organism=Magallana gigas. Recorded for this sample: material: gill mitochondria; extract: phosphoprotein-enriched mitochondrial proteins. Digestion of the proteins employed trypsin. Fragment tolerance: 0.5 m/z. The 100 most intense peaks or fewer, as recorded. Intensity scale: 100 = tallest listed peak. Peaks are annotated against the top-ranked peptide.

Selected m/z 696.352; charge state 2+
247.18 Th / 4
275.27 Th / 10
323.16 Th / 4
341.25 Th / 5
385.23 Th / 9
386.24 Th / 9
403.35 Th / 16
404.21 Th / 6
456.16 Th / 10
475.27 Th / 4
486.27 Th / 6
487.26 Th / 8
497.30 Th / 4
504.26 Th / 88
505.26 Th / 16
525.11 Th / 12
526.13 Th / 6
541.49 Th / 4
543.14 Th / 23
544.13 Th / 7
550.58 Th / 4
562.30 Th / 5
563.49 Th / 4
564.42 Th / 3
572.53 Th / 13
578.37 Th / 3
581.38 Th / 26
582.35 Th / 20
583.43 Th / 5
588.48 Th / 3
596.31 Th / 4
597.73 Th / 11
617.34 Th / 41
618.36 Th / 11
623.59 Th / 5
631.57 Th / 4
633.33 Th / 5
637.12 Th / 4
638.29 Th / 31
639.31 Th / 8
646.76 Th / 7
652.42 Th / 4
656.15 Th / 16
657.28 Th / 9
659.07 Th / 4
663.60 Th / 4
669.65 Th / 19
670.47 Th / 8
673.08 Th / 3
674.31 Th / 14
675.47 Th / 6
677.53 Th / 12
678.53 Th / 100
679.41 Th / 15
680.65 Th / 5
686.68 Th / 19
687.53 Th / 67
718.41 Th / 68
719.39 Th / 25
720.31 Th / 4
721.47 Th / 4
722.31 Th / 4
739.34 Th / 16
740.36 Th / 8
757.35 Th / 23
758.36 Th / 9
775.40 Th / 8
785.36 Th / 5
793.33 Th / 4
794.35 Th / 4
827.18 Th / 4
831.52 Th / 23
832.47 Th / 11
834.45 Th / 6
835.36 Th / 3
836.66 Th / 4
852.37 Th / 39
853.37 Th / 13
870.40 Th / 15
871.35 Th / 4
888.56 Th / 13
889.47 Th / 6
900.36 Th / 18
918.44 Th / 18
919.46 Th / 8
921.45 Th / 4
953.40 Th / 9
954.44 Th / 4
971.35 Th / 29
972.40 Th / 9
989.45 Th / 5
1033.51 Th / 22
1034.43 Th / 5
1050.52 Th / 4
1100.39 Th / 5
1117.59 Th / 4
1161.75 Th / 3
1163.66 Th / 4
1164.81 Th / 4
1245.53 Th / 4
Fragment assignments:
- y2, 275.27
- b3-H2O, 341.25
- y3-H2O, 385.23
- y3-NH3, 386.24
- y3, 403.35
- y3 iso1, 404.21
- b4-H2O, 456.16
- y4-H2O, 486.27
- y4-NH3, 487.26
- y4, 504.26
- y4 iso1, 505.26
- b5-H2O, 543.14
- y10(2+), 581.38
- y5, 617.34
- y5 iso1, 618.36
- b6, 674.31
- b6 iso1, 675.47
- parent-H2O(2+), 687.53
- y6, 718.41
- y6 iso1, 719.39
- b7-H2O, 757.35
- b7-H2O iso1, 758.36
- b7, 775.40
- y7, 831.52
- y7 iso1, 832.47
- b8-H2O, 870.40
- b8, 888.56
- b8 iso1, 889.47
- y8, 918.44
- y8 iso1, 919.46
- b9, 989.45
- y9, 1033.51
- y9 iso1, 1034.43
- b10, 1117.59
- y10, 1161.75
Assignment: ETQDSLTLTQQK
Confidence: 0.99
Alternatives: n/a
Modified residues: none
Chemical formula: C57H98N16O24
Calculated mass: 1390.6940 Da
Intensity explained: 51%
Cleavages seen: 9 of 11
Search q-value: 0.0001
Neutral mass: 1390.689 Da